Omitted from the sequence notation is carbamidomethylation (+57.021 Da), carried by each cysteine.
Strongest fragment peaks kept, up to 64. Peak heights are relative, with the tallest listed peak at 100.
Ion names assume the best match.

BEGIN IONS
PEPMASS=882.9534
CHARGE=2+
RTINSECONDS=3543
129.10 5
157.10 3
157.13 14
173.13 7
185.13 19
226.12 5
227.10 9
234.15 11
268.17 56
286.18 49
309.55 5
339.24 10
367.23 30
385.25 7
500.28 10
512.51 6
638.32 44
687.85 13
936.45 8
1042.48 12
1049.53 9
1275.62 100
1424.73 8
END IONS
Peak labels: 129.10 (y(1)-18); 157.13 (a(2)); 185.13 (b(2)); 234.15 (y(2)); 268.17 (b(3)-18); 286.18 (b(3)); 367.23 (b(4)-18); 385.25 (b(4)); 500.28 (b(5))
Rank 1: LATVDGDKVQLEDFSK
Match confidence: strong
Could also be: none
Mods: none
Calculated mass: 1763.8941 Da
Precursor error: -1.1 ppm
Cleavages seen: 5 of 15
Protein match: EF-hand calcium binding domain 3 (Efcab3, A0A1D5RLM8)
Location: 926-941
Protein's organism: Mus musculus
Observed mass: 1763.892 Da

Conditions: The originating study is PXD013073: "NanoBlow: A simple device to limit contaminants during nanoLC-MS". The sample was obtained from Mus musculus. Conditions of this sample: material: brain tryptic digest; dose: 100 ng peptide injected. Digested with trypsin. MS2 spectra: HCD, acquired on Q Exactive.